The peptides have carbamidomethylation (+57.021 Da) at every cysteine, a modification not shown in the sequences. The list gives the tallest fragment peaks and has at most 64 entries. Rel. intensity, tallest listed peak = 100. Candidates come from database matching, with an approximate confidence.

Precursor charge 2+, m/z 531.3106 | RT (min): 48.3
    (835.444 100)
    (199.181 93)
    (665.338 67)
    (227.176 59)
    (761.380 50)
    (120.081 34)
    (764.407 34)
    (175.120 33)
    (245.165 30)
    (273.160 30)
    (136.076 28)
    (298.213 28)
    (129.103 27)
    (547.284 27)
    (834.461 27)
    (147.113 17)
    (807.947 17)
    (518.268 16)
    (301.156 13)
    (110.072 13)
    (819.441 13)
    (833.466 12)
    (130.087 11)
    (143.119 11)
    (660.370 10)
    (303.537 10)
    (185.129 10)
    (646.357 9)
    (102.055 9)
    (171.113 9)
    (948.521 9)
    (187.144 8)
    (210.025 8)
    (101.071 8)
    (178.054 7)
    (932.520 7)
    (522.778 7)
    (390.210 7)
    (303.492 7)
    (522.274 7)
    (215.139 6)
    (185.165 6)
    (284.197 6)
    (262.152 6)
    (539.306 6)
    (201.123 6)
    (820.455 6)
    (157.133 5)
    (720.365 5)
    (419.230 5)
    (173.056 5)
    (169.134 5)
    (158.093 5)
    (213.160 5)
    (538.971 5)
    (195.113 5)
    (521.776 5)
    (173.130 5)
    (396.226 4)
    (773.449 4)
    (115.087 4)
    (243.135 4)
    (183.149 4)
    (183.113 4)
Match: LLAVFQQSR (prob. 99%)
Chemical formula: C48H80N14O13
Cleavages seen: 8 of 8
Protein match: Gfo/Idh/MocA family oxidoreductase (KB449_25170, A0ABT6TR47)
Order not shown by the fragments: none
Fragment annotation:
    (835.444 100) [y7]
    (199.181 93) [a2]
    (665.338 67) [y5]
    (227.176 59) [b2]
    (761.380 50) [?]
    (120.081 34) [immonium F]
    (764.407 34) [y6]
    (175.120 33) [y1]
    (245.165 30) [?]
    (273.160 30) [?]
    (136.076 28) [?]
    (298.213 28) [b3]
    (129.103 27) [?]
    (547.284 27) [?]
    (834.461 27) [?]
    (147.113 17) [?]
    (807.947 17) [?]
    (518.268 16) [y4]
    (301.156 13) [?]
    (110.072 13) [?]
    (819.441 13) [?]
    (833.466 12) [?]
    (130.087 11) [?]
    (143.119 11) [internal AV-28]
    (660.370 10) [?]
    (303.537 10) [?]
    (185.129 10) [internal LA]
    (646.357 9) [?]
    (102.055 9) [?]
    (171.113 9) [internal AV]
    (948.521 9) [y8]
    (187.144 8) [?]
    (210.025 8) [?]
    (101.071 8) [immonium Q]
    (178.054 7) [?]
    (932.520 7) [?]
    (522.778 7) [?]
    (390.210 7) [y3]
    (303.492 7) [?]
    (522.274 7) [?]
    (215.139 6) [?]
    (185.165 6) [?]
    (284.197 6) [internal LAV]
    (262.152 6) [y2]
    (539.306 6) [?]
    (201.123 6) [?]
    (820.455 6) [?]
    (157.133 5) [internal LA-28]
    (720.365 5) [?]
    (419.230 5) [?]
    (173.056 5) [?]
    (169.134 5) [?]
    (158.093 5) [y1-17]
    (213.160 5) [?]
    (538.971 5) [?]
    (195.113 5) [?]
    (521.776 5) [?]
    (173.130 5) [?]
    (396.226 4) [?]
    (773.449 4) [?]
    (115.087 4) [?]
    (243.135 4) [?]
    (183.149 4) [?]
    (183.113 4) [?]

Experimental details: Sampled organism(s): Cohnella sp. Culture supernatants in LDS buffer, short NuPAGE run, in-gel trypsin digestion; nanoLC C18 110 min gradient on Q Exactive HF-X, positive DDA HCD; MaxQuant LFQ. The sample: strain: 56 VKM B-36720; genome: JAZDQE000000000; material: culture supernatant (secretome); extract: in-gel tryptic digest. Protease: trypsin. Fragmentation type: HCD.